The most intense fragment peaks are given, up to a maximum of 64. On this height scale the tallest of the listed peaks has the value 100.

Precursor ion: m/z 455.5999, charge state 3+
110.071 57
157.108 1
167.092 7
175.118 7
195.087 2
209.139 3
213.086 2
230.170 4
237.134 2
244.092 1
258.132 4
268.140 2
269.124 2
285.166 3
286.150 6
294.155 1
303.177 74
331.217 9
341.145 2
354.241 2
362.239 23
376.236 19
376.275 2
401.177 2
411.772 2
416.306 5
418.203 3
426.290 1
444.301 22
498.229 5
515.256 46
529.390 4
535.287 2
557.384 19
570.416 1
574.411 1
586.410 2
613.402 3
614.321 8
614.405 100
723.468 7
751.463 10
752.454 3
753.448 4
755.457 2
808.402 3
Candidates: {"[+229.1629]-TLIGHVPDQR": "99%"}
Chemical formula: C57[13C]4H102N17[15N]O17
Cleavages seen: 9 of 9
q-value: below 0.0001
Stretches of unproven order: none
Peak labels:
110.071 57 imm H
157.108 1 y1-H2O
167.092 7 internal GH-CO
175.118 7 y1
195.087 2 internal GH
209.139 3 internal HV-CO
213.086 2 internal PD
230.170 4 intact tag
237.134 2 internal HV
244.092 1 internal DQ
258.132 4 y4(2+)
268.140 2 ?
269.124 2 ?
285.166 3 y2-H2O
286.150 6 y2-NH3
294.155 1 internal GHV
303.177 74 y2
331.217 9 b1
341.145 2 internal PDQ
354.241 2 ?
362.239 23 ?
376.236 19 b5(2+)
376.275 2 ?
401.177 2 y3-NH3
411.772 2 ?
416.306 5 a2
418.203 3 y3
426.290 1 b2-H2O
444.301 22 b2
498.229 5 y4-NH3
515.256 46 y4
529.390 4 a3
535.287 2 ?
557.384 19 b3
570.416 1 ?
574.411 1 ?
586.410 2 a4
613.402 3 ?
614.321 8 y5
614.405 100 b4
723.468 7 a5
751.463 10 b5
752.454 3 ?
753.448 4 ?
755.457 2 ?
808.402 3 y7

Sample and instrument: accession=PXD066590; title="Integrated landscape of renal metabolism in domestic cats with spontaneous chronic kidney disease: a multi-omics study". Sample: Felis catus. The sample: material: kidney cortex. The protein sample was treated with trypsin for digestion. Analysis was carried out on Orbitrap Fusion Lumos.